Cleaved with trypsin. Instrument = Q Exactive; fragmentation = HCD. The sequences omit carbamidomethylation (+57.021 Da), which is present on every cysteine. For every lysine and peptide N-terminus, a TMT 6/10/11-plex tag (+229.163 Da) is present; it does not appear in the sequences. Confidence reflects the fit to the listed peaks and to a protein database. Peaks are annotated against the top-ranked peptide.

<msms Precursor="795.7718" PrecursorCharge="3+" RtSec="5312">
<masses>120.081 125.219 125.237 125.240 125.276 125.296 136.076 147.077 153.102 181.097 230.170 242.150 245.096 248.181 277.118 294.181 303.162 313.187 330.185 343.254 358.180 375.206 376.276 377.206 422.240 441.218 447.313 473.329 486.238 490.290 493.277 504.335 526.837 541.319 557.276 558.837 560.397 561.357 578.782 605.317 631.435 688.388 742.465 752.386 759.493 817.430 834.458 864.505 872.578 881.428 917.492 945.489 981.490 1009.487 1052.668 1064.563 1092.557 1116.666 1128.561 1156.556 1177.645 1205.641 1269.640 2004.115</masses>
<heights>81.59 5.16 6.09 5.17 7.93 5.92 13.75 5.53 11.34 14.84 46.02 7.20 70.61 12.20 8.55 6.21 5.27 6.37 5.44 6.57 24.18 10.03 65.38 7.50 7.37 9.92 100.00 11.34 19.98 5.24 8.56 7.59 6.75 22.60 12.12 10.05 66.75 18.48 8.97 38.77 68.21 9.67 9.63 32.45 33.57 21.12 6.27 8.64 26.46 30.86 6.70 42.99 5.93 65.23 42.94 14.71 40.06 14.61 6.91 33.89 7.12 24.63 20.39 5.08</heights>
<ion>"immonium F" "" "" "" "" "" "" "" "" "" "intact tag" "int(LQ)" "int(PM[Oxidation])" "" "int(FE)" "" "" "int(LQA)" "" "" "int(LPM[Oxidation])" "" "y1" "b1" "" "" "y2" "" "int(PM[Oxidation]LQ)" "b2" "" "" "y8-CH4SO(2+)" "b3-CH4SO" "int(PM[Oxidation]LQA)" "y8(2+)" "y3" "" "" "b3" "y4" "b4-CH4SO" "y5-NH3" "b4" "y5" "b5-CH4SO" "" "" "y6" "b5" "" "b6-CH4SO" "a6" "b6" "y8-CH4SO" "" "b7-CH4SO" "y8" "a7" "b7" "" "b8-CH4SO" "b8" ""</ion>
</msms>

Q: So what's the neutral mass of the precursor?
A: Applying (m/z − 1.00728) × 3 yields 2384.294 Da.

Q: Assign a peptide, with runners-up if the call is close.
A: M[Oxidation]LDFEQFLPM[Oxidation]LQAIAK
How sure: 0.99

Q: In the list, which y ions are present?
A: y1, y2, y3, y4, y5, y6 and y8.

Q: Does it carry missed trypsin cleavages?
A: There are none.

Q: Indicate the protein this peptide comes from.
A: Zgc:153867 (zgc:153867, A0A8C5BDZ9), residues 122 to 137.

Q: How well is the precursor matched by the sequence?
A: The theoretical m/z is 795.7703, which gives an error of +1.9 ppm.